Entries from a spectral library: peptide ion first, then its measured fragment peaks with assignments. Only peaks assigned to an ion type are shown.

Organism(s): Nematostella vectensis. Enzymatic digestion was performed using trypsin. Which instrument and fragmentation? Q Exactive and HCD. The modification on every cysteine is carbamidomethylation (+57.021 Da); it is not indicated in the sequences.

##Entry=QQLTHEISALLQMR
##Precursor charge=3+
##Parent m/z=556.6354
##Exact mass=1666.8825
|M/Z|INTENSITY|Ion|
|---:|---:|---:|
|175.119|32|y1|
|215.139|22|LT internal|
|239.114|10|b2-18|
|240.098|29|b2-17|
|249.098|13|HE-18 internal|
|267.109|27|HE internal|
|295.656|40|b5-18^2|
|306.158|25|y2|
|360.177|88|b6-18^2|
|380.194|14|HEI internal|
|416.717|23|b7-18^2|
|434.217|63|y3|
|453.245|26|b4-18|
|460.236|12|b8-18^2|
|481.244|9|LTHE internal|
|495.755|9|b9-18^2|
|547.303|97|y4|
|590.307|23|b5-18|
|660.387|45|y5|
|720.337|34|b6-17|
|731.423|41|y6|
|818.454|100|y7|
|931.536|33|y8|
|1060.585|9|y9|
Match confidence: almost certain, 99%

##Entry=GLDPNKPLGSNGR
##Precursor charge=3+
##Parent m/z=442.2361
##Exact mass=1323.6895
|M/Z|INTENSITY|Ion|
|---:|---:|---:|
|112.087|6|immonium R-17|
|143.118|100|a2|
|158.092|15|y1-17|
|171.113|37|b2|
|175.119|58|y1|
|232.141|7|y2|
|286.138|8|b3|
|347.192|11|y10^3|
|414.738|13|y8^2|
|471.759|7|y9^2|
|490.236|17|y5|
|511.773|6|y10-17^2|
|520.286|39|y10^2|
|577.799|12|y11^2|
|603.319|6|y6|
|700.373|77|y7|
|828.467|6|y8|
Match confidence: almost certain, 99%